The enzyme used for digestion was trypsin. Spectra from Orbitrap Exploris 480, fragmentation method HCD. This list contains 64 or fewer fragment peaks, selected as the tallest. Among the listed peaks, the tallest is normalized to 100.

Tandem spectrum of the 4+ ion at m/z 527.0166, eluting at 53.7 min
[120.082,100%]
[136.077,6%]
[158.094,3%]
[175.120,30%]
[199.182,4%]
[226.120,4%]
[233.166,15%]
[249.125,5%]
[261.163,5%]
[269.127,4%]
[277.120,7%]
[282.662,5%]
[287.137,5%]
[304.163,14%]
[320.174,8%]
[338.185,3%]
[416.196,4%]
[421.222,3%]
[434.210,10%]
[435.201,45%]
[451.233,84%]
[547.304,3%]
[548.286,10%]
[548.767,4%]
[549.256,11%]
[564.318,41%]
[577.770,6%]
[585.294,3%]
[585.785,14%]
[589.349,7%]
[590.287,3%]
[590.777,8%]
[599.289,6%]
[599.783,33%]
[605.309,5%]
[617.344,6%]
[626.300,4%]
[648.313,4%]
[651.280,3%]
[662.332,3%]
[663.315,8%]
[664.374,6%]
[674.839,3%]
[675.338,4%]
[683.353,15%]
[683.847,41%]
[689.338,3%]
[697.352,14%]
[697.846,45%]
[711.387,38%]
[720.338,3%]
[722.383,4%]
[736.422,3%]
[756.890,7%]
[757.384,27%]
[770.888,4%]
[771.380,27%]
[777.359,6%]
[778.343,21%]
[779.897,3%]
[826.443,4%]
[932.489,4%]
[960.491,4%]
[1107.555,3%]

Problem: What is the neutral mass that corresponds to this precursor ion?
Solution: Taking the proton mass 1.00728 off the m/z and then multiplying by 4 gives 2104.037 Da.

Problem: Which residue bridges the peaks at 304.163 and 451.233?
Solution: Between the peaks lies a gap of 147.070, matching phenylalanine (F), for which the residue mass is 147.068.

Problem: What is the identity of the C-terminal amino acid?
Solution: Arginine, i.e. R.

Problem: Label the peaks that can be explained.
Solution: 175.12 is y1, 304.16 is y2, 451.23 is y3, 226.12 is y3(2+), 564.32 is y4, 282.66 is y4(2+), 711.39 is y5, 320.17 is b2, 435.20 is b3, 548.29 is b4, 663.32 is b5, 778.34 is b6, 549.26 is b8(2+), 599.78 is b9(2+), 648.31 is b10(2+), 697.85 is b11(2+), 771.38 is b12(2+), 158.09 is y1-NH3, 287.14 is y2-NH3, 434.21 is y3-NH3, 770.89 is y12-NH3(2+), 590.78 is b9-H2O(2+), 233.17 is FI-CO internal, 249.13 is FE-CO internal, 261.16 is FI internal, 277.12 is FE internal, 421.22 is YRT internal, 120.08 is F immonium, 136.08 is Y immonium

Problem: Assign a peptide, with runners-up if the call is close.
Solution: RYN[Deamidated]LDDYRTPVFIFER
Confidence: 0.99